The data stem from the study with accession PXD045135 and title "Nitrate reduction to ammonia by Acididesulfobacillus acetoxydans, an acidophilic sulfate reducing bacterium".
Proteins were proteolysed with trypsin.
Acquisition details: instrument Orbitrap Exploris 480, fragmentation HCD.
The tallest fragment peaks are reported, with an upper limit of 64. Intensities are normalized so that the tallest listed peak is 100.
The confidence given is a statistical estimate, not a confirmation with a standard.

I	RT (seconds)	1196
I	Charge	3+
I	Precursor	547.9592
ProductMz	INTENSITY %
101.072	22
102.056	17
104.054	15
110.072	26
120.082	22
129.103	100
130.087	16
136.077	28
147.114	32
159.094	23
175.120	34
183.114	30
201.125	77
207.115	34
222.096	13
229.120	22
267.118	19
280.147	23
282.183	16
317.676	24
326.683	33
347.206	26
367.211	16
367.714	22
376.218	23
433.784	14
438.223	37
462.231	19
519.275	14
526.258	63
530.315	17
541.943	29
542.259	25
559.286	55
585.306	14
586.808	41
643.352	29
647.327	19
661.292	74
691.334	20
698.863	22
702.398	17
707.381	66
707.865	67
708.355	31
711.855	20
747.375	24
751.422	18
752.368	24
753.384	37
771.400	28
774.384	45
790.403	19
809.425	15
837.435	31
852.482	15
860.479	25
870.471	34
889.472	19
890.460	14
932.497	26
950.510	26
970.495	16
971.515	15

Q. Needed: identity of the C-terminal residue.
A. Arginine, i.e. R.

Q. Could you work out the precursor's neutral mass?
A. 1640.856 Da, which is the difference m/z − 1.00728 multiplied by 3.

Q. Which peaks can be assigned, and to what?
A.
* 175.120 = y1
* 347.206 = y3
* 462.231 = y4
* 559.286 = y5
* 280.147 = y5^2
* 586.808 = y11^2
* 643.352 = y12^2
* 707.381 = y13^2
* 229.120 = b2
* 970.495 = b9
* 698.863 = b13^2
* 542.259 = y5-NH3
* 201.125 = a2
* 101.072 = immonium Q
* 102.056 = immonium E

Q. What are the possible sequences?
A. DIQLGRGETIPDTAR 99%

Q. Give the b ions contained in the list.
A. b2, b9 and b13.

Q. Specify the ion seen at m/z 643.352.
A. Assignment for m/z 643.352: y12^2, i.e. the last 12 residues (LGRGETIPDTAR), charge 2+.

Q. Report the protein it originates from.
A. Ornithine carbamoyltransferase (DEACI_0504, A0A8S0WEM8), residues 88 to 102.